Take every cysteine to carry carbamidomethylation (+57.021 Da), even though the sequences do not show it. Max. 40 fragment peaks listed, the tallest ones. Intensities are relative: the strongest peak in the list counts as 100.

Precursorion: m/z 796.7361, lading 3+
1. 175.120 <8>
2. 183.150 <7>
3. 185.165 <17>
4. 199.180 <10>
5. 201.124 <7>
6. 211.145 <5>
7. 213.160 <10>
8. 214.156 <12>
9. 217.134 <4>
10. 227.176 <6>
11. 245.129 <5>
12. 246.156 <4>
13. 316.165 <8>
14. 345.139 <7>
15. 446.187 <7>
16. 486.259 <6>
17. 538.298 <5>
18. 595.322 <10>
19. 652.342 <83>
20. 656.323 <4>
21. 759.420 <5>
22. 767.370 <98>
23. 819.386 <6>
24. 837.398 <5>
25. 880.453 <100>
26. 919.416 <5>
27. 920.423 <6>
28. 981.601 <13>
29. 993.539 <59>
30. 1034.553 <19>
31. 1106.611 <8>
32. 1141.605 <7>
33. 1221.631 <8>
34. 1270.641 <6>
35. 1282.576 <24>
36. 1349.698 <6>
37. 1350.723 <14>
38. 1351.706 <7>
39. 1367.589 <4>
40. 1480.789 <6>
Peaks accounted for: y1 +R (175.120), y4 +YTV (538.298), y5 +G (595.322), y6 +G (652.342), y7 +D (767.370), y8 +I (880.453), y9 +L (993.539), y10 +I (1106.611), y11 +D (1221.631), y13 +GA (1349.698), b2 +LV (213.160), b5 +SDA (486.259), b8 +STY (837.398), b13 (1282.576), b7-H2O (656.323), b8-H2O (819.386), b9-H2O (920.423), a2 (185.165), internal IL-CO (199.180), internal TV (201.124), internal IL (227.176), internal TGAD (345.139)
Shortlist:
1. LVSDASTYTTGADILIDGGYTVR | 99%
Modifications: none | Precursor mass error: +0.3 ppm | Intensity explained: 78% | Bonds covered: 13 of 22 | From protein: L-xylulose reductase (BJF96_g3324, A0A2J8C9H0) | Protein's organism: Verticillium dahliae

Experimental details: Sample species: Verticillium dahliae JR2. Sample conditions: strain: JR2; material: mycelium; medium: potato dextrose medium; time: 72 h growth; extract: GFP-Trap affinity pull-down. Protein digestion was performed with trypsin. Source instrument: Q Exactive HF. Charge deconvolution was applied to those fragments whose charge was readable.